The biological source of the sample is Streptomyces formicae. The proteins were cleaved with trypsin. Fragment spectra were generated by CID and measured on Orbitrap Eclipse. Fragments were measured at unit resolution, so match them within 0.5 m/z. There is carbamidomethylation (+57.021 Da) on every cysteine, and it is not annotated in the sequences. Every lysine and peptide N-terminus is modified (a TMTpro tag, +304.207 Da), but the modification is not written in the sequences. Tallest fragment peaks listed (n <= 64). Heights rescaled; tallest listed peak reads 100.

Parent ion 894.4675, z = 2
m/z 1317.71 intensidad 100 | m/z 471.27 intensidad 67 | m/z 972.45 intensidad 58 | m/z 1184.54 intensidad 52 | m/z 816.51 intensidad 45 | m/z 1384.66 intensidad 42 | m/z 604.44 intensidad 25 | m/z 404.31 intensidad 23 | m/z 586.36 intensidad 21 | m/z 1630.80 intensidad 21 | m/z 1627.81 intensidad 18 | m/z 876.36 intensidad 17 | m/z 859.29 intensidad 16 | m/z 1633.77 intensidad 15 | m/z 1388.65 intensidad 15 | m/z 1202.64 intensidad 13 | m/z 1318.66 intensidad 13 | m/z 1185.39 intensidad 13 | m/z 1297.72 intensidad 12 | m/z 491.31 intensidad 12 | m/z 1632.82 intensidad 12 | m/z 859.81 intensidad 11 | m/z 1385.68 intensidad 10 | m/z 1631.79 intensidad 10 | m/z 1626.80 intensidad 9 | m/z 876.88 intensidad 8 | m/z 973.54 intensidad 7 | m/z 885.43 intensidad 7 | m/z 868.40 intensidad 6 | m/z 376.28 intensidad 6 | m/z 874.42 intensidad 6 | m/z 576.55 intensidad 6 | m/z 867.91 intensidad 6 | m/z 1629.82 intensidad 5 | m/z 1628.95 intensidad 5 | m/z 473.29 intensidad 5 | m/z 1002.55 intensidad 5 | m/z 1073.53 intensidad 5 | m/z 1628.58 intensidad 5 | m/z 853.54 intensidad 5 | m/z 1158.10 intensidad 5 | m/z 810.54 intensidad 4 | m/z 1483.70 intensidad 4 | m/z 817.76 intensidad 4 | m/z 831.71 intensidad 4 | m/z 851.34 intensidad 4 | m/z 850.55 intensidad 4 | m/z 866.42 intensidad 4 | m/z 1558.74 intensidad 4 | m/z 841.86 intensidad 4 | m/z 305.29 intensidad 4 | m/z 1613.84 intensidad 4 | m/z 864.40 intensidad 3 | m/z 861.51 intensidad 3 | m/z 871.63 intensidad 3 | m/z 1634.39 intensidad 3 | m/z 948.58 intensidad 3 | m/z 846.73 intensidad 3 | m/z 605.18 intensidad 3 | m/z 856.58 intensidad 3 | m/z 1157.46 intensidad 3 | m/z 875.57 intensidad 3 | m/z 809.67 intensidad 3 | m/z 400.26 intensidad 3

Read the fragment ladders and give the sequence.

At charge 2+, a precursor m/z of 894.4675 gives a neutral mass of 1786.920 Da.

y ions in order from the C-terminus, measured from water plus a proton (19.018):
y 400.26: +381.24 = a stretch of undetermined residues
y 471.27: +71.01 = A
y 972.45: +501.18 = a stretch of undetermined residues
y 1184.54: +212.09 = maybe D + P, or L/I + V; order not shown
y 1297.72: +113.18 = L/I
y 1384.66: +86.94 = S
From the last y ion to the whole peptide (MH+): 403.27 = V with the terminal +304.21

Series: b; read from: N-terminus; start: a proton (1.007):
b1 404.31: +403.30 = V with the terminal +304.21
b2 491.31: +87.00 = S
b3 604.44: +113.13 = L/I
b5 816.51: +212.07 = maybe D + P, or L/I + V; order not shown
b6 1002.55: +186.04 = W
b7 1073.53: +70.98 = A
b8 1202.64: +129.11 = E
b9 1317.71: +115.07 = D
b10 1388.65: +70.94 = A
b12 1613.84: +225.19 = maybe P + Q; order not shown
Last b ion to whole peptide (MH+, less water): 156.08 = R

From these steps alone: VSL[212.07 Da]WAEDA[225.19 Da]R. L stands for leucine or isoleucine, which have the same mass.

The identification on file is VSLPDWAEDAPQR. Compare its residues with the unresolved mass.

The gap of 212.07 is PD, calculated 212.080.
The gap of 225.19 is PQ, calculated 225.111.
Whole peptide: calculated 1786.917 Da, measured 1786.920.

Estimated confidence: firm
Fragment assignments:
  1317.71 b9
  471.27 y4
  972.45 y8
  1184.54 y10
  816.51 b5
  1384.66 y12
  604.44 b3
  404.31 b1
  586.36 b3-H2O or y5
  1388.65 b10
  1202.64 b8
  1318.66 b9 13C
  1185.39 y10 13C
  1297.72 y11
  491.31 b2
  1385.68 y12 13C
  973.54 y8 13C
  885.43 prec-H2O++
  376.28 a1
  576.55 a3
  473.29 b2-H2O
  1002.55 b6
  1073.53 b7
  1613.84 b12
  400.26 y3